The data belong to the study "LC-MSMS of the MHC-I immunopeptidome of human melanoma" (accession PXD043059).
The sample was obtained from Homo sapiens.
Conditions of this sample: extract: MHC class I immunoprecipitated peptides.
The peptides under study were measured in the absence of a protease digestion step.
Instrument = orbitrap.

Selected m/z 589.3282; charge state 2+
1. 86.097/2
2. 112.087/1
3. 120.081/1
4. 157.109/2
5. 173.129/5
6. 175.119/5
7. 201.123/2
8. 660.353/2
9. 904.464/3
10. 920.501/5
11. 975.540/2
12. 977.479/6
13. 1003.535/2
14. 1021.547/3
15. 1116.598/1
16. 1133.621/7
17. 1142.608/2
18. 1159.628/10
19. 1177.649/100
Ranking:
1. RTPAFSPFVR: 90%
Formula: C55H84N16O13
Calculated mass: 1176.6404 Da
Mass error: +1.2 ppm
Backbone bonds with an ion: 5 of 9
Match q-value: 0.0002
Source protein: Retinoic acid-induced protein 1 (RAI1, Q7Z5J4)
Protein's organism: Homo sapiens
Observed mass: 1176.642 Da
Residues the ladder does not order: P3-S6, P7-F8
Interpreted peaks:
1. 86.097/2 = ?
2. 112.087/1 = immonium R-NH3
3. 120.081/1 = immonium F
4. 157.109/2 = y1-H2O
5. 173.129/5 = ?
6. 175.119/5 = y1
7. 201.123/2 = ?
8. 660.353/2 = b6
9. 904.464/3 = b8
10. 920.501/5 = y8
11. 975.540/2 = a9
12. 977.479/6 = ?
13. 1003.535/2 = b9
14. 1021.547/3 = y9
15. 1116.598/1 = ?
16. 1133.621/7 = ?
17. 1142.608/2 = ?
18. 1159.628/10 = ?
19. 1177.649/100 = prec